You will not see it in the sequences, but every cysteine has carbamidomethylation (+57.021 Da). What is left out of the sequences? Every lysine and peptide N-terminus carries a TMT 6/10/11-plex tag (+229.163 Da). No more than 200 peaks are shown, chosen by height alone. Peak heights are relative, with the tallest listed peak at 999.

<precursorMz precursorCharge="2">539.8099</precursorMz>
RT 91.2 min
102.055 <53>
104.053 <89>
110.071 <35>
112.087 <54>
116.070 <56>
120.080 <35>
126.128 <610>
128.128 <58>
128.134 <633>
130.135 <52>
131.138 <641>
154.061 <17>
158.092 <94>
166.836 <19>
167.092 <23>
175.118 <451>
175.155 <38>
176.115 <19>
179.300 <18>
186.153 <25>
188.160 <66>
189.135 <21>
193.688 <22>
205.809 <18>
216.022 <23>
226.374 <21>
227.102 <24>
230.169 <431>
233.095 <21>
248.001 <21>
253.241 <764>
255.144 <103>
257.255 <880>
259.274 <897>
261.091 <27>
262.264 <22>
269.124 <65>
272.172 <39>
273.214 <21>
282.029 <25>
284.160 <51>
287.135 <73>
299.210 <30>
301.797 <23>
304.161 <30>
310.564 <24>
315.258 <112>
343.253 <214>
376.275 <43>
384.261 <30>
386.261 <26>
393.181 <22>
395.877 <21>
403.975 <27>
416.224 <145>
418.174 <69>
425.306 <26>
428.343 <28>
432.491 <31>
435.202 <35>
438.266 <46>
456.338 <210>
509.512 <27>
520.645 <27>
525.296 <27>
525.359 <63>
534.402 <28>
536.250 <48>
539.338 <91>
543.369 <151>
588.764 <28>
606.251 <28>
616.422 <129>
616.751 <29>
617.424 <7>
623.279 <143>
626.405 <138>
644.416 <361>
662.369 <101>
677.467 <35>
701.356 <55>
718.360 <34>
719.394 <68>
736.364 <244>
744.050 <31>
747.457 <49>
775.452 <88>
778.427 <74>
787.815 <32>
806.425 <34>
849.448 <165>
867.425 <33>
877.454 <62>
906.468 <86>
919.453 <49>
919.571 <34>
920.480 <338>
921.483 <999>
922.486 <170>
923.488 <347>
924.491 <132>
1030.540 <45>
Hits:
  LISTMER	confident
Elemental formula: C43[13C]4H84N11[15N]O14S
Monoisotopic mass: 1077.6055 Da
Mass error: -0.3 ppm
Explained intensity: 43%
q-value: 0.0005
Order taken from the database: none
Explained peaks:
| m/z | ion |
|---|---|
| 175.118 | y1 |
| 304.161 | y2 |
| 435.202 | y3 |
| 536.250 | y4 |
| 623.279 | y5 |
| 736.364 | y6 |
| 343.253 | b1 |
| 456.338 | b2 |
| 543.369 | b3 |
| 644.416 | b4 |
| 775.452 | b5 |
| 158.092 | y1-17 |
| 287.135 | y2-17 |
| 418.174 | y3-17 |
| 606.251 | y5-17 |
| 718.360 | y6-18 |
| 525.359 | b3-18 |
| 626.405 | b4-18 |
| 315.258 | a1 |
| 428.343 | a2 |
| 616.422 | a4 |
| 747.457 | a5 |
| 102.055 | imm. E |
| 104.053 | imm. M |
| 112.087 | imm. R-17 |
| 230.169 | intact tag |
| 126.128 | reporter |
| 128.128 | reporter |
| 128.134 | reporter |
| 130.135 | reporter |
| 131.138 | reporter |
| 617.424 | a4+i |

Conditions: Sample organism: Mytilus galloprovincialis. Proteins were cut into peptides with trypsin. The data come from LTQ Orbitrap Elite.